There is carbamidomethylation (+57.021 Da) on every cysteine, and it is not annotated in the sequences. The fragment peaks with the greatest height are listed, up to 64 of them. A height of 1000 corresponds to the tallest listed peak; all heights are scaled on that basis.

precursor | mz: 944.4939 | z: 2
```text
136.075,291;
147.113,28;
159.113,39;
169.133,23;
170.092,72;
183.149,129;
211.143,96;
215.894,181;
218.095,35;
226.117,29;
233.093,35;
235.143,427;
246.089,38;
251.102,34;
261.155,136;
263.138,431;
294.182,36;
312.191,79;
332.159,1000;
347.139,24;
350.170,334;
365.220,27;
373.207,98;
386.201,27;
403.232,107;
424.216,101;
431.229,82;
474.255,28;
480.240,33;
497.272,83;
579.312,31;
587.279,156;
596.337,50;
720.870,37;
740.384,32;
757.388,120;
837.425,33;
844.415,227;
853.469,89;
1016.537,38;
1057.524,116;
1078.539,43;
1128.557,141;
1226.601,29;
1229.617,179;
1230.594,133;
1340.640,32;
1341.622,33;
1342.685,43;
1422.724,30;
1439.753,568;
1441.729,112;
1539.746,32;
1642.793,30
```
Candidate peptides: {"VYSVPLTANVSGIYYNK": "99%"}
Elemental formula: C88H134N20O26 | Precursor mass error: -2.4 ppm | Backbone bonds with an ion: 13 of 16 | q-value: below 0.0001 | Protein: Multiple sugar-binding protein (msmE, Q00749) | Protein positions: 136-152 | Observed mass: 1886.973 Da | Stretches of unproven order: V1-Y2, N9-V10, G12-I13
Fragment matches: 147.113 [y1], 261.155 [y2], 424.216 [y3], 587.279 [y4], 757.388 [y6], 844.415 [y7], 1057.524 [y9], 1128.557 [y10], 1229.617 [y11], 1342.685 [y12], 1439.753 [y13], 263.138 [b2], 350.170 [b3], 1422.724 [y13-NH3], 332.159 [b3-H2O], 431.229 [b4-H2O], 235.143 [a2], 183.149 [int PL-CO], 211.143 [int PL], 233.093 [int YS-H2O], 251.102 [int YS], 294.182 [int PLT-H2O], 312.191 [int PLT], 386.201 [int TANV], 497.272 [int PLTAN], 596.337 [int PLTANV], 136.075 [immonium Y]

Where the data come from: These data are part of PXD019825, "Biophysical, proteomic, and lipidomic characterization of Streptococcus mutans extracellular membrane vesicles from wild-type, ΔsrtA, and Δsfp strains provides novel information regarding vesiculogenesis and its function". Species of origin: Streptococcus mutans serotype C. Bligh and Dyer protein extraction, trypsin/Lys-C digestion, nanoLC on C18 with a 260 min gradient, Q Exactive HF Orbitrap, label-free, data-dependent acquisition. Sample details: material: cytoplasmic membrane; medium: Terleckyj defined medium; genotype: srtA deletion. The sample was digested using trypsin. The experiment used Q Exactive HF as its mass spectrometer.